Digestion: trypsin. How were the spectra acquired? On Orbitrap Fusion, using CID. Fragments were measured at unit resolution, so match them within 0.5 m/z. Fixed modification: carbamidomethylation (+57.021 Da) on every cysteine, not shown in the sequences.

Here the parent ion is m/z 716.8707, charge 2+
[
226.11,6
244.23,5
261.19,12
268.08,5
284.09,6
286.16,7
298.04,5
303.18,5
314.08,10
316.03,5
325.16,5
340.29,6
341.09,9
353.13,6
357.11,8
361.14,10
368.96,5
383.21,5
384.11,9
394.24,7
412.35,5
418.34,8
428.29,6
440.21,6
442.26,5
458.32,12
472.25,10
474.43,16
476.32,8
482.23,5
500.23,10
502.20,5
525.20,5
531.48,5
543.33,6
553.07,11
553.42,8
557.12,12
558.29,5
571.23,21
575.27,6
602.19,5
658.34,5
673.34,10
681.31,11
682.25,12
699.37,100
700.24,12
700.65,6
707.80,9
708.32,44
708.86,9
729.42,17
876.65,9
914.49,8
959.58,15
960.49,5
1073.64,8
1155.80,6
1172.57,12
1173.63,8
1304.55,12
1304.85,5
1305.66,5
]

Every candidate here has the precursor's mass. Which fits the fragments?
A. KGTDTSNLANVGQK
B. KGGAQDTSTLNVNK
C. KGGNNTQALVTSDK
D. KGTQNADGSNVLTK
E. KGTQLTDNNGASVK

B
The number of matched b and y ions is 4 for A, 11 for B, 5 for C, 2 for D and 2 for E.

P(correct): 99%
Peak labels:
226.11  b3-NH3
244.23  y2-NH3
261.19  y2
286.16  a4
314.08  b4
442.26  b5
474.43  y4
557.12  b6
558.29  b6+i
658.34  b7
708.32  precursor-H2O²⁺
876.65  y8
959.58  b10
960.49  b10+i
1073.64  b11
1172.57  b12
1304.55  y13